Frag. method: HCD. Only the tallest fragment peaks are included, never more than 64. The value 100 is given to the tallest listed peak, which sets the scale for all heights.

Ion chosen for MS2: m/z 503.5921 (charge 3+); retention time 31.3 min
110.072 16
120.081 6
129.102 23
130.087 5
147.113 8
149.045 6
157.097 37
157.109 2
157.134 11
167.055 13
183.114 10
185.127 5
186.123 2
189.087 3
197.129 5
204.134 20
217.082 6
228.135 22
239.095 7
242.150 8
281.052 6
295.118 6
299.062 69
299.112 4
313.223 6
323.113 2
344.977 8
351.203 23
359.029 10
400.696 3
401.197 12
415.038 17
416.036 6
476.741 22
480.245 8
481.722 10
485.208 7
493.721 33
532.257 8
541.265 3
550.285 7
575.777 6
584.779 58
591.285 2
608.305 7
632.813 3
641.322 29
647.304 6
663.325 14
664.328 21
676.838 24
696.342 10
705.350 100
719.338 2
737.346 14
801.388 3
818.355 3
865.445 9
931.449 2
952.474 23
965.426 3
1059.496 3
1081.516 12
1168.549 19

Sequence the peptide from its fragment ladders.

With m/z 503.5921 and charge 3+, the precursor has a neutral mass of 1507.754 Da.

y ladder as read from the C-terminus, with water plus a proton (19.018) as the base:
y1 147.113: +128.095 = K
y2 204.134: +57.021 = G
y3 351.203: +147.069 = F
y4 480.245: +129.042 = E
y5 608.305: +128.060 = Q
y6 737.346: +129.041 = E
y7 865.445: +128.099 = K
y8 952.474: +87.029 = S
y9 1081.516: +129.042 = E
y10 1168.549: +87.033 = S
Subtract the last y ion from the whole peptide (MH+): 340.21 = a stretch that the mass alone does not identify

The b ions, taken from the N-terminus, build up from a proton (1.007):
b ion 157.097: +156.090 = a gap (could be R, or G + V, in either order)
b ion 228.135: +71.038 = A

The complement of y 1168.549 lies 113.09 from b 228.135: L/I

These singly charged ions give only part of the sequence: [156.090]ALSESKEQEFGK. Leu and Ile weigh the same, so both are written L.

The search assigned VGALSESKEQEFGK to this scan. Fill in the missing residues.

VG accounts for the 156.090 gap (calc. 156.090).
The whole peptide comes to 1507.752 Da, against 1507.754 measured.

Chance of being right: 0.99
Peak identities: 120.081 (Imm-F); 129.102 (a(2)); 130.087 (y(1)-NH3); 147.113 (y(1)); 157.097 (b(2)); 157.134 (internal AL-CO); 185.127 (internal AL); 186.123 (y(2)-H2O); 189.087 (internal SE-CO); 204.134 (y(2)); 217.082 (internal SE); 228.135 (b(3)); 242.150 (internal GAL); 351.203 (y(3)); 476.741 (y(8) 2+); 480.245 (y(4)); 532.257 (y(9)-H2O 2+); 541.265 (y(9) 2+); 575.777 (y(10)-H2O 2+); 584.779 (y(10) 2+); 608.305 (y(5)); 632.813 (y(11)-NH3 2+); 641.322 (y(11) 2+); 676.838 (y(12) 2+); 696.342 (y(13)-H2O 2+); 705.350 (y(13) 2+); 719.338 (y(6)-H2O); 737.346 (y(6)); 865.445 (y(7)); 952.474 (y(8)); 1081.516 (y(9)); 1168.549 (y(10))